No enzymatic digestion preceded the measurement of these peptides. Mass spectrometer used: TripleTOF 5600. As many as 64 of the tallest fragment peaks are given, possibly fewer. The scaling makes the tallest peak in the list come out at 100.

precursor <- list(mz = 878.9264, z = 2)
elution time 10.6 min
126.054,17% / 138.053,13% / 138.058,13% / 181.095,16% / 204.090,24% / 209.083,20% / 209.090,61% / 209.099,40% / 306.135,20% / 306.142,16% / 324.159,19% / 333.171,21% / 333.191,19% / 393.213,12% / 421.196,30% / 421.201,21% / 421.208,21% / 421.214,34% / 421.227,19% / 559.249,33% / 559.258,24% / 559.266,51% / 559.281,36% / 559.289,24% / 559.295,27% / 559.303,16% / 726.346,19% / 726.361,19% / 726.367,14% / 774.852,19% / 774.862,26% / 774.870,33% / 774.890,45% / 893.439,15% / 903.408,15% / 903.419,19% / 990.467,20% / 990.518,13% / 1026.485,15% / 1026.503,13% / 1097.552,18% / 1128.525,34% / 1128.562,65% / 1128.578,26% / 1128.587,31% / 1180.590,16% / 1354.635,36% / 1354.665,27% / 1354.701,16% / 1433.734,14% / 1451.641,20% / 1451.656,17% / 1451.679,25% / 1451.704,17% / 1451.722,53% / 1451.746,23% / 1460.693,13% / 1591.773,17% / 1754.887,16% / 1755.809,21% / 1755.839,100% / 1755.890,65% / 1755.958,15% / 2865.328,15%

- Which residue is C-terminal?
  Lysine, i.e. K.

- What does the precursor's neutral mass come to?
  It is 1755.838 Da, since (m/z − 1.00728) × 2 gives that value.

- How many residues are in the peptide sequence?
  Number of residues: 17.

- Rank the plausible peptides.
  (pyro)-QPPPPEPKGDATPEGEK 99%

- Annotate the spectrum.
  181.095 = a2 | 209.090 = b2 | 306.142 = b3 | 324.159 = internal-PPE | 333.171 = y3 | 421.208 = internal-PPPE | 559.266 = y5 | 726.346 = b7 | 726.361 = y14(2+) | 774.890 = y15(2+) | 893.439 = b9-18 | 903.408 = y9 | 1026.485 = b10 | 1097.552 = b11 | 1128.562 = y11 | 1180.590 = b12-18 | 1354.635 = y13 | 1433.734 = y14-18 | 1451.704 = y14

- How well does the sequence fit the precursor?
  Compared with the calculated m/z (878.9230), the error amounts to +3.8 ppm.

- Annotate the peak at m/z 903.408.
  At m/z 903.408 the ion is y9, which denotes the last 9 residues (GDATPEGEK), charge 1+.